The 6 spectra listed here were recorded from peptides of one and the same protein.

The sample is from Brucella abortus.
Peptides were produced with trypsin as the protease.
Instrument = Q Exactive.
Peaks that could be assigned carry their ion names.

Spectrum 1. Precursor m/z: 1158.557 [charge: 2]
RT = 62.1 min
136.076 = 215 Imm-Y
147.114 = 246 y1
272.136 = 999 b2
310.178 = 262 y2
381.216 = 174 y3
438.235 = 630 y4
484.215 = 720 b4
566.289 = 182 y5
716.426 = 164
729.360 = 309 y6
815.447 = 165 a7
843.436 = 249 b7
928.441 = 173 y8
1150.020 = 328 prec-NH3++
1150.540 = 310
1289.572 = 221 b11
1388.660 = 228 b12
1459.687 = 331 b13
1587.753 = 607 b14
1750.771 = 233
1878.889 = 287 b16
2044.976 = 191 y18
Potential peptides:
  RDPDVFIMGEEVAQYQGAYK: 99%

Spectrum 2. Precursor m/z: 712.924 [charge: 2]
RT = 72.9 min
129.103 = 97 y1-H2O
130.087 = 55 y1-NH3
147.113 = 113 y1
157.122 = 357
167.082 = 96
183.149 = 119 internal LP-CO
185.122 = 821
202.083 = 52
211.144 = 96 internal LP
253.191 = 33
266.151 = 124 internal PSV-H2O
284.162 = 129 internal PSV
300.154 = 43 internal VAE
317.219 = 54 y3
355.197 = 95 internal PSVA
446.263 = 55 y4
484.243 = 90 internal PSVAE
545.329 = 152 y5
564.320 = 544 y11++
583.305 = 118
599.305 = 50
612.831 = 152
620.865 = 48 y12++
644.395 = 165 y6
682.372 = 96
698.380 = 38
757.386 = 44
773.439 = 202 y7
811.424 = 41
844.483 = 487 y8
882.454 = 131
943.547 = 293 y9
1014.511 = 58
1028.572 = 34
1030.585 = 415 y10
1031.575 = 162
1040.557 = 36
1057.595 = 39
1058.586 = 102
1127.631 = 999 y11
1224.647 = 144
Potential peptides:
  LALPSVAEVVEAVK: 99%

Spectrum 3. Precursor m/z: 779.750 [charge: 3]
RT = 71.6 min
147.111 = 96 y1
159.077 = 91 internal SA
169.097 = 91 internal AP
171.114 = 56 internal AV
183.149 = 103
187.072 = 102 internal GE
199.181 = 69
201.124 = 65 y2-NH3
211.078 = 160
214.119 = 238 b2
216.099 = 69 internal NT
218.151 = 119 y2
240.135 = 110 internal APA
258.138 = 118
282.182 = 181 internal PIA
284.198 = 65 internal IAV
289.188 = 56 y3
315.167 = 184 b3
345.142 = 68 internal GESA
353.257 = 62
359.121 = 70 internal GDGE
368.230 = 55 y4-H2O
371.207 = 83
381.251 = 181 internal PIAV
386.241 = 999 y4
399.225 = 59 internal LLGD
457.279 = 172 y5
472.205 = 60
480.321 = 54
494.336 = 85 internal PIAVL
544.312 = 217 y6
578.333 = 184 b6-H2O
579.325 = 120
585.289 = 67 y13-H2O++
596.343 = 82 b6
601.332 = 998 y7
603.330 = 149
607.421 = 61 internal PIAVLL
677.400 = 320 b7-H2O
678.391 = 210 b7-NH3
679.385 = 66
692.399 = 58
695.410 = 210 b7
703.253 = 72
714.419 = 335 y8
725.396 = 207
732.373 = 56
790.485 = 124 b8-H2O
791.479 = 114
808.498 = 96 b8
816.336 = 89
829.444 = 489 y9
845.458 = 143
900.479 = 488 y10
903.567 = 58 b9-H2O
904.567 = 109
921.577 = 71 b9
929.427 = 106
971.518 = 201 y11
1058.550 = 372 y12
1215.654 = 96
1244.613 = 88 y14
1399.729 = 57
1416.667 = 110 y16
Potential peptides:
  VNTPIAVLLGDGESAADIGSAPAAK: 99%

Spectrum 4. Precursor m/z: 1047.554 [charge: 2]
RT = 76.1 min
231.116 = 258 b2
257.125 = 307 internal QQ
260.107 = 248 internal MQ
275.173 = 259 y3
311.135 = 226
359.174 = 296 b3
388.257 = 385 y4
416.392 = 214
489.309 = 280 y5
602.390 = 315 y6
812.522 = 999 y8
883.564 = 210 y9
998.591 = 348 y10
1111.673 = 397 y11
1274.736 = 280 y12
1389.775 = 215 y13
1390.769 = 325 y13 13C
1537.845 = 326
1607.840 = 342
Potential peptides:
  VMQQAFDYLDAPILTIAGK: 99%

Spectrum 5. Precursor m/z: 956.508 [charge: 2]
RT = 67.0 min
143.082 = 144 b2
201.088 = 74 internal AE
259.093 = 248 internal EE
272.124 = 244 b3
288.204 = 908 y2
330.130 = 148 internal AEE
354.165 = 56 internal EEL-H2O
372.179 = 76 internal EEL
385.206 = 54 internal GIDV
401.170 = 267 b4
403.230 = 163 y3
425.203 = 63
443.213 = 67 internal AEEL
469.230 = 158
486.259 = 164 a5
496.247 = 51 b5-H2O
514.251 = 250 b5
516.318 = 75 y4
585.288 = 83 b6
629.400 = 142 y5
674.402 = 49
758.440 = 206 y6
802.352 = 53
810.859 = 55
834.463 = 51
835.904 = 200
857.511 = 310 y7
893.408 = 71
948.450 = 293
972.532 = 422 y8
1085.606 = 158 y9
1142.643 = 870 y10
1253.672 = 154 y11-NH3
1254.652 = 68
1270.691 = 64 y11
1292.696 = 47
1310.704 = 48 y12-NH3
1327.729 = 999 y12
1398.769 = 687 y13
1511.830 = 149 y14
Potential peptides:
  AAEELAGQGIDVEIIDLR: 99%

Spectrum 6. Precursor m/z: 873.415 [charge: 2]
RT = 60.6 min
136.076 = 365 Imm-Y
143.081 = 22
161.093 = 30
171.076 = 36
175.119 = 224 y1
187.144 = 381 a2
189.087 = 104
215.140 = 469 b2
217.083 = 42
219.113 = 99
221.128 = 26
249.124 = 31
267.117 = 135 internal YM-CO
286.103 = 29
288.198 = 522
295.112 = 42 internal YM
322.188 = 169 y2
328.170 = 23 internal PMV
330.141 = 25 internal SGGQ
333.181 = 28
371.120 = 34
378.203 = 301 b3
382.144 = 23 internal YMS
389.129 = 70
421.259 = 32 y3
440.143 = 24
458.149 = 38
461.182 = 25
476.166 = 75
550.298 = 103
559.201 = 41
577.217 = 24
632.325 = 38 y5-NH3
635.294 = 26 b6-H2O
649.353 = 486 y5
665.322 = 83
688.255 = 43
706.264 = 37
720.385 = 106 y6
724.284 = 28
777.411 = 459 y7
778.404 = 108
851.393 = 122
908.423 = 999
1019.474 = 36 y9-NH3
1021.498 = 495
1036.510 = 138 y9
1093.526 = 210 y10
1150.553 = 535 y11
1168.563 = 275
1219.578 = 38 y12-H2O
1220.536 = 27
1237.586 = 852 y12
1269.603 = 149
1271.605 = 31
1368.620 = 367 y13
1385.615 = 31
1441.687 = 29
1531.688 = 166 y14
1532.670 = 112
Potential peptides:
  TLYMSGGQMGAPMVFR: 99%

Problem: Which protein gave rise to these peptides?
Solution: Pyruvate dehydrogenase E1 component subunit beta (pdhB, Q57D11).

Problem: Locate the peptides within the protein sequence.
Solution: VNTPIAVLLGDGESAADIGSAPAAK (70-94), RDPDVFIMGEEVAQYQGAYK (154-173), TLYMSGGQMGAPMVFR (235-250), AAEELAGQGIDVEIIDLR (354-371), VMQQAFDYLDAPILTIAGK (411-429), LALPSVAEVVEAVK (442-455).

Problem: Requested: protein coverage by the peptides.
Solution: The protein has 461 residues and they cover 112 of them (24%).